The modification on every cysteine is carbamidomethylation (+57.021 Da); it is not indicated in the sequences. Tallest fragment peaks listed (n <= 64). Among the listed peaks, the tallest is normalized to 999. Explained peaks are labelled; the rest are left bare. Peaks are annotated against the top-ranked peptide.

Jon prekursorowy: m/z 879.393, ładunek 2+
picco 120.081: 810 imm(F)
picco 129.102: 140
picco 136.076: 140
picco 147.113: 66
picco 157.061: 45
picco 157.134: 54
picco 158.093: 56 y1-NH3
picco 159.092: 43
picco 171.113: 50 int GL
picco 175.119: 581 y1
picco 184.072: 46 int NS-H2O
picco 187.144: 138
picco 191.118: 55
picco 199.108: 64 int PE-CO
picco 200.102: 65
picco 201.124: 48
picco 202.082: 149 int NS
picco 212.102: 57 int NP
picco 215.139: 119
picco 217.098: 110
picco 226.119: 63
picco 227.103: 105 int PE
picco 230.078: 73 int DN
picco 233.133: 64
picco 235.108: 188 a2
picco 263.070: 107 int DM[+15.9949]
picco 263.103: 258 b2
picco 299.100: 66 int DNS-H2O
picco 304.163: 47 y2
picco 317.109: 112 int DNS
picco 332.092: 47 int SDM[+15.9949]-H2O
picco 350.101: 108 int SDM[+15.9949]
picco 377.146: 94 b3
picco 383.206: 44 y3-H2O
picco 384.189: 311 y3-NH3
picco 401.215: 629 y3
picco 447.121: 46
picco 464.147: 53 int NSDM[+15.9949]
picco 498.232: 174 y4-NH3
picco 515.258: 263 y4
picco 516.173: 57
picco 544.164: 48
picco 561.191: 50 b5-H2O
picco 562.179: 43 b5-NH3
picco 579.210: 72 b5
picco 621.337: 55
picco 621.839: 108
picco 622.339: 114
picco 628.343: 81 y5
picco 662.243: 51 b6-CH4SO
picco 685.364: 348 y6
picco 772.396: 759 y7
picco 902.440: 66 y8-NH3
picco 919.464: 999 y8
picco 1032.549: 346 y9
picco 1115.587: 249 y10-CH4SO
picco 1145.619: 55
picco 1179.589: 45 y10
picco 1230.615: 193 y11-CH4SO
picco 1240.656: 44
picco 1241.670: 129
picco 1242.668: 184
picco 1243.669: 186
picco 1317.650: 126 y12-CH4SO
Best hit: FDNSDM[+15.9949]IFSGLNPER
Match probability: 0.99
Elemental formula: C75H112N20O27S | Calculated monoisotopic mass: 1756.7726 Da | Matched intensity: 78% | Protein: CTP synthase (pyrG, Q73J84) | Taxon: Treponema denticola | Residues the ladder does not order: F1-D2, S4-D5

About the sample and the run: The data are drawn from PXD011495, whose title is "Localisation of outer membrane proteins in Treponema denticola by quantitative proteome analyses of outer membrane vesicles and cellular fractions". Sample source (organism): Treponema denticola ATCC 35405. Conditions of this sample: strain: ATCC 35405. The digest was prepared with trypsin. Tandem mass spectra were obtained on Q Exactive by means of HCD fragmentation.